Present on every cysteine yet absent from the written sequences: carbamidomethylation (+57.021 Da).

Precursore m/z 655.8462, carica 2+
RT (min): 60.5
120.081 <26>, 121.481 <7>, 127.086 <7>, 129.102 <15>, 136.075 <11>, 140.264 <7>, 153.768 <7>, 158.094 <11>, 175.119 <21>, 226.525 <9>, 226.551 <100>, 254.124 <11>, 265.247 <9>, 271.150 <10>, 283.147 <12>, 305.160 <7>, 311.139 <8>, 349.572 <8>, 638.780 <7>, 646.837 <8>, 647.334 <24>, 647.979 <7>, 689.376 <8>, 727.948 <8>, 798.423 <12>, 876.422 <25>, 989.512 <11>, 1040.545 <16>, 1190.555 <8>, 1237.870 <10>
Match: NREIFSEIFR, probability 99%
Modifications: none
Backbone bonds with an ion: 5 of 9
Order not fixed by the main ion series: N1-R2, E3-I4, F5-E7
Fragment annotation: 175.119 = y1 | 798.423 = y6 | 1040.545 = y8 | 271.150 = b2 | 876.422 = b7 | 989.512 = b8 | 158.094 = y1-NH3 | 305.160 = y2-NH3 | 254.124 = b2-NH3 | 646.837 = precursor-H2O²⁺ | 647.334 = precursor-NH3²⁺ | 120.081 = Imm-F

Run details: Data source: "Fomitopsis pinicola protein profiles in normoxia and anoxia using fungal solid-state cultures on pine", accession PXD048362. Species sampled: Fomitopsis pinicola. Digestion protease: trypsin. MS used: Orbitrap Exploris 480.